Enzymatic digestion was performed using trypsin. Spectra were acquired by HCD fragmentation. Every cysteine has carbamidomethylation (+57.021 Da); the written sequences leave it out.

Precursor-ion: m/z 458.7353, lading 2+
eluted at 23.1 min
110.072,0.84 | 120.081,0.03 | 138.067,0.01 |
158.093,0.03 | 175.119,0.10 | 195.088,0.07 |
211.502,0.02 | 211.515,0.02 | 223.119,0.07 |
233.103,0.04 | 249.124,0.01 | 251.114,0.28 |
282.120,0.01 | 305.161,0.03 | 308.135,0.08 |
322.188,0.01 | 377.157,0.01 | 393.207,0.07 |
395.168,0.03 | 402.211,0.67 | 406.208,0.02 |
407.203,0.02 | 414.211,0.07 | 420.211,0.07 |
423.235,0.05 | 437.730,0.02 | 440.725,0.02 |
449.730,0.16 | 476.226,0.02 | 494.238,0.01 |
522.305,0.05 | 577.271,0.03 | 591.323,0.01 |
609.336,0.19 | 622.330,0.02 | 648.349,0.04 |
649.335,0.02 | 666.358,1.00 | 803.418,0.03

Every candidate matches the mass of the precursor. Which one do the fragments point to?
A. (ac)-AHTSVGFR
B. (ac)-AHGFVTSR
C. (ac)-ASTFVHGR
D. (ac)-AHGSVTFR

Best fit: D

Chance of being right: 99%
Fragment matches: 110.07 -> H immonium | 120.08 -> F immonium | 158.09 -> y1-NH3 | 175.12 -> y1 | 195.09 -> HG internal | 223.12 -> a2 | 233.10 -> b2-H2O | 249.12 -> TF internal | 251.11 -> b2 | 282.12 -> HGS internal | 305.16 -> y2-NH3 | 308.14 -> b3 | 322.19 -> y2 | 377.16 -> b4-H2O | 393.21 -> y7-H2O(2+) | 395.17 -> b4 | 402.21 -> y7(2+) | 406.21 -> y3-NH3 | 423.24 -> y3 | 449.73 -> precursor-H2O(2+) | 476.23 -> b5-H2O | 494.24 -> b5 | 522.31 -> y4 | 577.27 -> b6-H2O | 591.32 -> y5-H2O | 609.34 -> y5 | 648.35 -> y6-H2O | 649.34 -> y6-NH3 | 666.36 -> y6 | 803.42 -> y7